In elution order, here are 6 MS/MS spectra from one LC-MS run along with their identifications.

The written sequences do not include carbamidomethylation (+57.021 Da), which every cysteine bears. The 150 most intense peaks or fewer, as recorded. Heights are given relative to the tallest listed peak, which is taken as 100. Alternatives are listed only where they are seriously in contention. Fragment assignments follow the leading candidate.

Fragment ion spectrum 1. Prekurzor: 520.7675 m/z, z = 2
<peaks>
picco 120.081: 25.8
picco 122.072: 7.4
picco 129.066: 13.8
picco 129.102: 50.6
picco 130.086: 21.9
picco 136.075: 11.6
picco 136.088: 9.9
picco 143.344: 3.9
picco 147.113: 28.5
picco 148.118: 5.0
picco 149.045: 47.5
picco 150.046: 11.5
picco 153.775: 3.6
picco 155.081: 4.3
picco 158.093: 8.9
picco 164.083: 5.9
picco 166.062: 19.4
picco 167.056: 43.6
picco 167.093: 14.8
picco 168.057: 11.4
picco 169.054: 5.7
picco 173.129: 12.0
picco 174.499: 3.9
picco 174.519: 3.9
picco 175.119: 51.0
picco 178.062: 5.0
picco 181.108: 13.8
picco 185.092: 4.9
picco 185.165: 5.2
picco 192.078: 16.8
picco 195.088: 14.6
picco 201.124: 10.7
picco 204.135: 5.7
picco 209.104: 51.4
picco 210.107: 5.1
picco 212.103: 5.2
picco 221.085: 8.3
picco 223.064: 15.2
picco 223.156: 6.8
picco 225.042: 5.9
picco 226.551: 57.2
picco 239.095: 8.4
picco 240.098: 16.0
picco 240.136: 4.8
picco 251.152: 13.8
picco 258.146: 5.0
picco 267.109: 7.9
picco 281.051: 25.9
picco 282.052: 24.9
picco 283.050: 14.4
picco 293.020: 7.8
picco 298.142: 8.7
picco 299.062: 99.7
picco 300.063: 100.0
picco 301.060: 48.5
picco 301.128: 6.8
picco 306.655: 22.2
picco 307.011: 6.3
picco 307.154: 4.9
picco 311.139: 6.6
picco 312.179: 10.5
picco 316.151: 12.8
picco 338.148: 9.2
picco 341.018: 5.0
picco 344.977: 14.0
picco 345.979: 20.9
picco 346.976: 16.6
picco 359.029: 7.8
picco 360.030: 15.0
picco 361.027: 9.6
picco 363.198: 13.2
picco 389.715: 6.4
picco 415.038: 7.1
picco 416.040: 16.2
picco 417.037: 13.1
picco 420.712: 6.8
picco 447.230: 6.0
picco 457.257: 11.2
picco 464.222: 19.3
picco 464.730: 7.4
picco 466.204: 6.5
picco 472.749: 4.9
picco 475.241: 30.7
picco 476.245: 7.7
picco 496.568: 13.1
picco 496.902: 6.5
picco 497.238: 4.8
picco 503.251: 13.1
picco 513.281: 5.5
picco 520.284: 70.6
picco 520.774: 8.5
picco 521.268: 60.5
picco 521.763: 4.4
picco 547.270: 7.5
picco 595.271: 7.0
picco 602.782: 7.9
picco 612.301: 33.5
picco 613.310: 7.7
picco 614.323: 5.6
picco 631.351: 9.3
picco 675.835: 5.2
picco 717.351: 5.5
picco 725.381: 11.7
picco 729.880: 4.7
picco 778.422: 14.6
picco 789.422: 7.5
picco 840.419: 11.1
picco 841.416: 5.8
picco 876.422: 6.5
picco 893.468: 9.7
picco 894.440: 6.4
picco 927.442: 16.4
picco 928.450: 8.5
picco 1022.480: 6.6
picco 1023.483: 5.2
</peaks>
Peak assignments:
m/z 175.119: y1
m/z 312.179: y2
m/z 475.241: y3
m/z 612.301: y4
m/z 306.655: y4^2
m/z 725.381: y5
m/z 363.198: y5^2
m/z 840.419: y6
m/z 420.712: y6^2
m/z 927.442: y7
m/z 464.222: y7^2
m/z 201.124: b2
m/z 316.151: b3
m/z 158.093: y1-NH3
m/z 595.271: y4-NH3
m/z 298.142: b3-H2O
m/z 173.129: a2
m/z 136.075: Imm-Y
m/z 307.154: y4^2 M+1
m/z 476.245: y3 M+1
m/z 613.310: y4 M+1
m/z 841.416: y6 M+1
m/z 928.450: y7 M+1
First choice: LSDIHYHR [almost certain]
Calculated mass: 1039.5199 Da
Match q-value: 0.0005
Measured neutral mass: 1039.520 Da
Apparently also in the isolation window: AHEQAEDFARQEK, charge 3, m/z 520.25; its peaks: y1 147.113, b2 209.104, b3 338.148, b4 466.204, y5 631.351, y6 778.422

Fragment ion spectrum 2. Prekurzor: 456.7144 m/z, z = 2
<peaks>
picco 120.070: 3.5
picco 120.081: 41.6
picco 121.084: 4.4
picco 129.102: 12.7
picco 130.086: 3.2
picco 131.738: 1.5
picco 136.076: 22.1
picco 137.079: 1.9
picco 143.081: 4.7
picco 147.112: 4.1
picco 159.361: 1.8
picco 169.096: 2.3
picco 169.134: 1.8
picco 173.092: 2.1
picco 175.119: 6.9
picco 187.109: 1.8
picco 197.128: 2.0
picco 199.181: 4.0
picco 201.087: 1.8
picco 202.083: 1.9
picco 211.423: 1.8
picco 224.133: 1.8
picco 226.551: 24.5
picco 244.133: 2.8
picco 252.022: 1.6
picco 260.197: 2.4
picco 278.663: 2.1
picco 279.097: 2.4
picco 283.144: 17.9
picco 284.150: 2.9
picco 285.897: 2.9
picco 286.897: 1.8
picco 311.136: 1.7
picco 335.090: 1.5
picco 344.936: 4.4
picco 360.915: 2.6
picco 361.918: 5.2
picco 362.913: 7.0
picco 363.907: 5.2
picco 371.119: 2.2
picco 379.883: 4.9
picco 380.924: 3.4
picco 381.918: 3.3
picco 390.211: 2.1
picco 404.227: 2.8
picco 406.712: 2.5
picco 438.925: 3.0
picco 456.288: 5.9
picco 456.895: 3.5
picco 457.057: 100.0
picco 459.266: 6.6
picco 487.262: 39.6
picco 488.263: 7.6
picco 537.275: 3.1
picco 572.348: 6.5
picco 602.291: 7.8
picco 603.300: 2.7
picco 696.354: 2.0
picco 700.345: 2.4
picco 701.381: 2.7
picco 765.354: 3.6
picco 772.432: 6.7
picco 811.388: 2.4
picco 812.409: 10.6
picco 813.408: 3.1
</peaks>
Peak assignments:
m/z 175.119: y1
m/z 390.211: y4
m/z 487.262: y5
m/z 244.133: y5^2
m/z 602.291: y6
m/z 765.354: y7
m/z 311.136: b2
m/z 283.144: a2
m/z 279.097: YD internal
m/z 120.081: Imm-F
m/z 136.076: Imm-Y
m/z 121.084: Imm-F M+1
m/z 137.079: Imm-Y M+1
m/z 284.150: a2 M+1
m/z 488.263: y5 M+1
First choice: FYDPSAGR [almost certain]
Calculated mass: 911.4137 Da
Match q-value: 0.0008
Measured neutral mass: 911.414 Da

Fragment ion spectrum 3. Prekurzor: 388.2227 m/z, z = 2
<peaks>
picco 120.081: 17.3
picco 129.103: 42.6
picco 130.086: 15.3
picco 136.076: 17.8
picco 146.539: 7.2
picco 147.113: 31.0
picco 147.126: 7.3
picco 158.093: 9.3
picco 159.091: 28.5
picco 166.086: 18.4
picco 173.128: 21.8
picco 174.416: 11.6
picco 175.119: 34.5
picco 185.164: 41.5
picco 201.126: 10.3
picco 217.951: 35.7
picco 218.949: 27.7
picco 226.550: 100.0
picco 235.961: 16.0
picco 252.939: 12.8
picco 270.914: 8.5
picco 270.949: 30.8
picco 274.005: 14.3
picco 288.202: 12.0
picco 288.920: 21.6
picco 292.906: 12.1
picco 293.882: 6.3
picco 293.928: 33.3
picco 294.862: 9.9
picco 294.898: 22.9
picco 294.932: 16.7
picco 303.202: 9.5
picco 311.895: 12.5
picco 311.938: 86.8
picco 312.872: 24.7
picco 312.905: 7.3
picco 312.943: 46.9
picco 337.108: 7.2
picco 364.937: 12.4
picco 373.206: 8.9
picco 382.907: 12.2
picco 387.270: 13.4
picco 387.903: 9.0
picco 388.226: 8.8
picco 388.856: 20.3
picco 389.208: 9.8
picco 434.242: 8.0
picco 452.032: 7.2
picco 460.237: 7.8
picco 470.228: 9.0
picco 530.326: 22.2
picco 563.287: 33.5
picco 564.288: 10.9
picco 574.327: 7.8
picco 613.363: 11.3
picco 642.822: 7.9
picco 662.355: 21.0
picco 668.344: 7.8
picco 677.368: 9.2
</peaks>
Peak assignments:
m/z 147.113: y1
m/z 303.202: y3
m/z 434.242: y4
m/z 563.287: y5
m/z 662.355: y6
m/z 129.103: y1-H2O
m/z 130.086: y1-NH3
m/z 185.164: a2
m/z 564.288: y5 M+1
First choice: LVEMGVK [almost certain]
Calculated mass: 774.4310 Da
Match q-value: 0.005
Measured neutral mass: 774.431 Da

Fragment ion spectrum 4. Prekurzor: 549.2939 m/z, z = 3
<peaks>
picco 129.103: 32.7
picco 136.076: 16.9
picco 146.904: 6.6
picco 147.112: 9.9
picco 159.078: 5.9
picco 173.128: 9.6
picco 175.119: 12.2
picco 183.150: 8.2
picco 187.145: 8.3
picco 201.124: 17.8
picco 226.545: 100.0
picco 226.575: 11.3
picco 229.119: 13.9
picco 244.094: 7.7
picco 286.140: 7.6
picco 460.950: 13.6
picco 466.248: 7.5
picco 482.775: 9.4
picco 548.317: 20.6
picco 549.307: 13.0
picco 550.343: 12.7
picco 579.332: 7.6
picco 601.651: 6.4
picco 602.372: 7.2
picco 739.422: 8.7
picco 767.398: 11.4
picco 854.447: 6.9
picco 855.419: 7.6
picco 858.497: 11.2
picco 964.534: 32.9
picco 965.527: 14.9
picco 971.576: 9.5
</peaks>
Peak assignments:
m/z 175.119: y1
m/z 739.422: y7
m/z 964.534: y9
m/z 482.775: y9^2
m/z 229.119: b2
m/z 579.332: y11-NH3^2
m/z 201.124: a2
First choice: VEENPLPQHVASVAR [highly likely]
Calculated mass: 1644.8584 Da
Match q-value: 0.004
Measured neutral mass: 1644.860 Da

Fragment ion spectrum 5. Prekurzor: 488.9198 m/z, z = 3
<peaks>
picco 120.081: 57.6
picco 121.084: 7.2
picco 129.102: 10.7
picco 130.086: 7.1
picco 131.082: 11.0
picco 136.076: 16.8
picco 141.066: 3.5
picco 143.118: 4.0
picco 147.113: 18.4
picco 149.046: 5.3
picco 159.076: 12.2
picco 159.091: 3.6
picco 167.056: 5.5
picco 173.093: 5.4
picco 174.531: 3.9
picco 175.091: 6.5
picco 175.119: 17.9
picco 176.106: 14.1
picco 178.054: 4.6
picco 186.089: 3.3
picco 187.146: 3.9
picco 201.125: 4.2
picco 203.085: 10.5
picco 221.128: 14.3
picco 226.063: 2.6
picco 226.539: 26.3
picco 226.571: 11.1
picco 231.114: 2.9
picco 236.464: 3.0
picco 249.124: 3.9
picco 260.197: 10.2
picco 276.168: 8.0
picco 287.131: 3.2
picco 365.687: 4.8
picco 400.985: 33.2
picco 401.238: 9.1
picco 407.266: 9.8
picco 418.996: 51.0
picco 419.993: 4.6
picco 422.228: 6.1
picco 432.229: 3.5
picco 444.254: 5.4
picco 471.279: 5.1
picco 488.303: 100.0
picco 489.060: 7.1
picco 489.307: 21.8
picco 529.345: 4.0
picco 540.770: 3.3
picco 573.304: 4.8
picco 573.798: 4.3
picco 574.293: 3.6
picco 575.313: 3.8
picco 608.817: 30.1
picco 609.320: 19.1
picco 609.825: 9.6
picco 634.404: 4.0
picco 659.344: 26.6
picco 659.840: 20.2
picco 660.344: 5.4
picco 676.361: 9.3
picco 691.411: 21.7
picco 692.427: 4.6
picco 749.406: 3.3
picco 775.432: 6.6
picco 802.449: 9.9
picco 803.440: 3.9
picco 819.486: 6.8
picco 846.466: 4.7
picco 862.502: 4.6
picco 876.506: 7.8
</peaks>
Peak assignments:
m/z 175.119: y1
m/z 529.345: y4
m/z 444.254: y7^2
m/z 573.304: y9^2
m/z 608.817: y10^2
m/z 659.344: y11^2
m/z 249.124: b2
m/z 231.114: b2-H2O
m/z 221.128: a2
m/z 120.081: Imm-F
m/z 121.084: Imm-F M+1
m/z 609.320: y10^2 M+1
m/z 609.825: y10^2 M+2
m/z 659.840: y11^2 M+1
m/z 660.344: y11^2 M+2
First choice: FTAEESRDLIQR [almost certain]
Calculated mass: 1463.7369 Da
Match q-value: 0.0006
Measured neutral mass: 1463.738 Da

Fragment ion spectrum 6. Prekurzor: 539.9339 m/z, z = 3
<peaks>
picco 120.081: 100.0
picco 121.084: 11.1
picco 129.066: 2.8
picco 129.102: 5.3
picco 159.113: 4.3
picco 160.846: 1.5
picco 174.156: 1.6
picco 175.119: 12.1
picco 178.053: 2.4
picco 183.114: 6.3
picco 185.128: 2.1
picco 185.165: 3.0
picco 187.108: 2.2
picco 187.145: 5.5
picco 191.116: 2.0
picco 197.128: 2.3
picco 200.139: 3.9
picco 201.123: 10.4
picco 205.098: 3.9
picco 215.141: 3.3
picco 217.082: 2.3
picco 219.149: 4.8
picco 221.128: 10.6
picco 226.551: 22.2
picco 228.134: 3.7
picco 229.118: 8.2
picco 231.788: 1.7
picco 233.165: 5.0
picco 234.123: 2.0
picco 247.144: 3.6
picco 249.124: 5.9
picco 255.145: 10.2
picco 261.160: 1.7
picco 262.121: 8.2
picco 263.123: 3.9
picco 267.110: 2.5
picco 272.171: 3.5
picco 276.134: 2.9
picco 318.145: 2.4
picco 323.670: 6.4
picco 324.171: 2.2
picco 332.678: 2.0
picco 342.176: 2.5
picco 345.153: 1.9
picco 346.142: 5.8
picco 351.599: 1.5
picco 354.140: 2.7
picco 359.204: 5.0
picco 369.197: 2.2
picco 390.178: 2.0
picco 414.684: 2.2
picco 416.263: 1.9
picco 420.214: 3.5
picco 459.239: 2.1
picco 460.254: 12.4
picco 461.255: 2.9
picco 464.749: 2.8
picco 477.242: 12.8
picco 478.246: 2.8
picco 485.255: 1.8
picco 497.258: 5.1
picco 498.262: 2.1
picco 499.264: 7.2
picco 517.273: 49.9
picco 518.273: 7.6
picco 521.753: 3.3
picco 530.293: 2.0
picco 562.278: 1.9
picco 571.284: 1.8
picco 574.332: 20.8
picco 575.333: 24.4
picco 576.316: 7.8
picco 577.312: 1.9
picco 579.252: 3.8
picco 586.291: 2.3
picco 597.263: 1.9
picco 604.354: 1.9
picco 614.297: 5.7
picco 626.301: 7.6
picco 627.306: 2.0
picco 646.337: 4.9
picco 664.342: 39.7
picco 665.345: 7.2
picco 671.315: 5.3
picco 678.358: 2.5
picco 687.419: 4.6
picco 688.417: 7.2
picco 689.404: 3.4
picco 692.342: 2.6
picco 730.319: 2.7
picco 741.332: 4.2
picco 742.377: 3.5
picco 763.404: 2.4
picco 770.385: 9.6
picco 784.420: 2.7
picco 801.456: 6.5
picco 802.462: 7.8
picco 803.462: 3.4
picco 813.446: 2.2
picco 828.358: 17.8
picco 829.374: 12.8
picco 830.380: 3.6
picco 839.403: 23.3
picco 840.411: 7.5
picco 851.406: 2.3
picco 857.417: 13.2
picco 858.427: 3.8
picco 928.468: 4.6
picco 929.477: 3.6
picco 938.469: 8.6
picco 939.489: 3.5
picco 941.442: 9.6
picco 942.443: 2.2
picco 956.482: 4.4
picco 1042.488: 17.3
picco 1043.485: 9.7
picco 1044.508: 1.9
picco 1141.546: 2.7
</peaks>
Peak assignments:
m/z 175.119: y1
m/z 369.197: y3
m/z 497.258: y4
m/z 626.301: y5
m/z 741.332: y6
m/z 828.358: y7
m/z 414.684: y7^2
m/z 941.442: y8
m/z 1042.488: y9
m/z 521.753: y9^2
m/z 1141.546: y10
m/z 571.284: y10^2
m/z 229.118: b2
m/z 477.242: b4
m/z 562.278: y10-H2O^2
m/z 201.123: a2
m/z 120.081: Imm-F
m/z 121.084: Imm-F M+1
m/z 478.246: b4 M+1
m/z 498.262: y4 M+1
m/z 627.306: y5 M+1
m/z 942.443: y8 M+1
m/z 1043.485: y9 M+1
First choice: LDTFVTLSDEQGHR [almost certain]
Calculated mass: 1616.7794 Da
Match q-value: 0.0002
Measured neutral mass: 1616.780 Da
Apparently also in the isolation window: GAFNIGTQIR, charge 2, m/z 538.80; its peaks: b2 129.066, b3 276.134, b4 390.178, y3 416.263, y5 574.332, y6 687.419, y7 801.456

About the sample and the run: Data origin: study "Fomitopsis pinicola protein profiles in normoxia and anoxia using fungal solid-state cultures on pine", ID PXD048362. Sample organism: Fomitopsis pinicola. Shotgun proteomics compared the brown-rot fungus Fomitopsis pinicola grown in solid-state culture on pine wood under normoxia (air) and anoxia (nitrogen). The aim was to characterise the molecular changes, including wood-degrading enzymes, induced by each atmosphere. The proteins had been digested by trypsin. The peptides were measured on Orbitrap Exploris 480.